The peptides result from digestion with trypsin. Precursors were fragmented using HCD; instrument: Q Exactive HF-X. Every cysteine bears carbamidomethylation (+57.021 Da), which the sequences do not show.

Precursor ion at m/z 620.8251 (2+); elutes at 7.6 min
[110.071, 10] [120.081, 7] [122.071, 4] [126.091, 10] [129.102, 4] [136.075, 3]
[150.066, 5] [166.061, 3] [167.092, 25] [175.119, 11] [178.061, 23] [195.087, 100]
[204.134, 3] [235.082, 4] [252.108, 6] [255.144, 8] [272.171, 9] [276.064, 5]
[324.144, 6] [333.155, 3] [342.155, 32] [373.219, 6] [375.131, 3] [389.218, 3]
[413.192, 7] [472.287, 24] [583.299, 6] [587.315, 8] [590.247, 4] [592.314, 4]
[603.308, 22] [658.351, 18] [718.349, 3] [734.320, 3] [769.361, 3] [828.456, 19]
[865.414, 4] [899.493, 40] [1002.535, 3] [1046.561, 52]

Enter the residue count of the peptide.
A total of 11 residues.

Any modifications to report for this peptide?
Yes, the following: acetylation on K5.

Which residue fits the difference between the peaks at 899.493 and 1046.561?
Between the peaks lies a gap of 147.068, matching phenylalanine (F), for which the residue mass is 147.068.

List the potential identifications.
GHFAK[Acetyl]ADVTPR (prob. 99%)

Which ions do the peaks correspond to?
110.071  immonium H
120.081  immonium F
126.091  immonium K(ac)-NH3
167.092  a2
175.119  y1
195.087  b2
255.144  y2-NH3
272.171  y2
324.144  b3-H2O
342.155  b3
373.219  y3
389.218  int FAK[Acetyl]
413.192  b4
472.287  y4
583.299  b5
587.315  y5
592.314  y10 2+
658.351  y6
769.361  b7
828.456  y7
899.493  y8
1046.561  y9

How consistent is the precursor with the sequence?
That is an error of -0.3 ppm, since the calculated m/z is 620.8253.

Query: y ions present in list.
y1, y2, y3, y4, y5, y6, y7, y8, y9 and y10.